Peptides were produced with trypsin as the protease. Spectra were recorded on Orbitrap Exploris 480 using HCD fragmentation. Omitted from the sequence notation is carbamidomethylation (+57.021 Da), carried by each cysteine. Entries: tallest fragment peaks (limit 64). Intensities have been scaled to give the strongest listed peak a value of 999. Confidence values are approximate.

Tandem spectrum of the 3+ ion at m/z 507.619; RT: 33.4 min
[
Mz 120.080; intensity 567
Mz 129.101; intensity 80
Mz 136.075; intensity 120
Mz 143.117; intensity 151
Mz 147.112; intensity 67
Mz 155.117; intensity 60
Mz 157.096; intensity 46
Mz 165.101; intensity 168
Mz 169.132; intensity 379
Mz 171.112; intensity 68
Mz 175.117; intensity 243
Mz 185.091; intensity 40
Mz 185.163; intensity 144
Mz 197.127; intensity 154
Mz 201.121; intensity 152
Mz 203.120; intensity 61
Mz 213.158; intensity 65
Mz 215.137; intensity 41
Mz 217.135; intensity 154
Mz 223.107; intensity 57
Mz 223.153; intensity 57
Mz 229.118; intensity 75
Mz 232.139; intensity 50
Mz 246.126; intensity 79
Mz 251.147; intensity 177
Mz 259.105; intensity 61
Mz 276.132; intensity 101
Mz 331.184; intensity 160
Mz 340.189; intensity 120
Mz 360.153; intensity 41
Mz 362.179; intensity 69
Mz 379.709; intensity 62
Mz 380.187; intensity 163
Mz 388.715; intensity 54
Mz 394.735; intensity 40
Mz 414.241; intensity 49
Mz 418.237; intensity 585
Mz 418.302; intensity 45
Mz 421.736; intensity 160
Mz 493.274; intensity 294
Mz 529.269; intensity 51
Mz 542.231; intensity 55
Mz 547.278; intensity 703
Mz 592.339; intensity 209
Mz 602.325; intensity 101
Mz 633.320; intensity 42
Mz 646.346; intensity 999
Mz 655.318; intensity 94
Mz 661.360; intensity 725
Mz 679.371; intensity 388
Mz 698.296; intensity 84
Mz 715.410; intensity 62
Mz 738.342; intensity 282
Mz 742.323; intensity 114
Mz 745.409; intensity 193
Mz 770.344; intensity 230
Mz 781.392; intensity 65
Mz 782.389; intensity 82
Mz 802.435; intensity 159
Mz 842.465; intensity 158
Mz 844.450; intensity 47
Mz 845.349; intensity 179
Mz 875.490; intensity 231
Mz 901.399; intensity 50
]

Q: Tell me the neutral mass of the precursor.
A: 1519.835 Da, where the mass equals 3 times (m/z − 1.00728).

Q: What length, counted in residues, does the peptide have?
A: Residues: 14.

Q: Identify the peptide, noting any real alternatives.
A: HLEIVSPVVEGSVR (prob. 0.99)

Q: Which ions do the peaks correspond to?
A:
  175.12 y1
  418.24 y4
  547.28 y5
  646.35 y6
  745.41 y7
  842.47 y8
  421.74 y8^2+
  251.15 b2
  380.19 b3
  493.27 b4
  592.34 b5
  679.37 b6
  340.19 b6^2+
  388.72 b7^2+
  875.49 b8
  529.27 y5-H2O
  362.18 b3-H2O
  661.36 b6-H2O
  331.18 b6-H2O^2+
  379.71 b7-H2O^2+
  223.15 a2
  157.10 internal-SP-CO
  169.13 internal-PV-CO
  185.09 internal-SP
  185.16 internal-IV-CO
  197.13 internal-PV
  201.12 internal-VE-CO
  213.16 internal-IV
  229.12 internal-VE

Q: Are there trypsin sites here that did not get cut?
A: Count: 0.

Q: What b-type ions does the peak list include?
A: b2, b3, b4, b5, b6, b7 and b8.